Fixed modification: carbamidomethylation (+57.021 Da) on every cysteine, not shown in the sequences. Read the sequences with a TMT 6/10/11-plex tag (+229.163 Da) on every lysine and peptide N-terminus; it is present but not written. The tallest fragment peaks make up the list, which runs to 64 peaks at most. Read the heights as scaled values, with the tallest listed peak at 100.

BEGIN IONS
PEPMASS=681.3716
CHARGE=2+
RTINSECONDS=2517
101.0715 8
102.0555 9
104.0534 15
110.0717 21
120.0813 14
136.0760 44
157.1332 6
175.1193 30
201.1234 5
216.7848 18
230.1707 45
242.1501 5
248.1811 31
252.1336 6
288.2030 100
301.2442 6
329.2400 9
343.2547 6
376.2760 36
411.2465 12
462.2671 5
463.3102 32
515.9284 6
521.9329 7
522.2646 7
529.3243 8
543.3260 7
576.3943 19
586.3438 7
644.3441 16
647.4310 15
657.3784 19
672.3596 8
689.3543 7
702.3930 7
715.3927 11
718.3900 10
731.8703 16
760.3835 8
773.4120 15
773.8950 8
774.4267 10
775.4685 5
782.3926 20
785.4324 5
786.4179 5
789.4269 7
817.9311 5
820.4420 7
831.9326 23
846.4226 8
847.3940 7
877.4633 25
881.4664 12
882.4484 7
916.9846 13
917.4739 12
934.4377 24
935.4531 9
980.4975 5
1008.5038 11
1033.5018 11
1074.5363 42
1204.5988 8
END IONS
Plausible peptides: {"VAEDAMLDIR": "confident"}
Elemental formula: C55[13C]4H101N14[15N]O19S; Precursor error: +4.6 ppm; Matched intensity: 35%; Neutral mass: 1360.729 Da
Marked peaks: 175.1193 -> y1, 288.2030 -> y2, 718.3900 -> y6, 1033.5018 -> y9, 329.2400 -> b1, 529.3243 -> b3, 644.3441 -> b4, 715.3927 -> b5, 846.4226 -> b6, 1074.5363 -> b8, 301.2442 -> a1, 672.3596 -> p-18^2, 102.0555 -> immonium E, 104.0534 -> immonium M, 230.1707 -> tag ion

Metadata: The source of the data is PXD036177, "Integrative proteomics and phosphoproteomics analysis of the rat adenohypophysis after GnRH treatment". Taxon: Rattus norvegicus. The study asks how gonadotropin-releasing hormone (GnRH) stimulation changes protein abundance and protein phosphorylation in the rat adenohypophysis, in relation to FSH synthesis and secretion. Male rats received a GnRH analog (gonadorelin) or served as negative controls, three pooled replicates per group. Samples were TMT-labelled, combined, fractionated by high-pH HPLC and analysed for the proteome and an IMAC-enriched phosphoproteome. The sample: material: adenohypophysis; multiplexed conditions: negative control and GnRH (gonadorelin) treated. Protein digestion was performed with trypsin. Peptides were fragmented with HCD and the spectra were recorded on Q Exactive HF.